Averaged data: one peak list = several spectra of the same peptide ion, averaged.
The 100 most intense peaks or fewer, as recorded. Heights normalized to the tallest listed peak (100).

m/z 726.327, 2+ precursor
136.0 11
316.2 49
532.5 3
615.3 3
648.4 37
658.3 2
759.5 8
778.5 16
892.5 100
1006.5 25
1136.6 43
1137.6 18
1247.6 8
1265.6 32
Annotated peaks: y5 648.4, y7 892.5, y9 1136.6, y10 1265.6, b3 316.2, y6-18 759.5, y10-18 1247.6, b6-17 658.3, a5 532.5, y9 iso1 1137.6
Candidate peptides:
  SVEMLDESAWER (very likely, 90%)
Calculated monoisotopic mass: 1450.6398 Da
Share of listed intensity explained: 84%
Bond coverage: 4 of 11

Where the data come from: Derived from Zea mays. These are HCD spectra. Fragment tolerance: 0.5 m/z.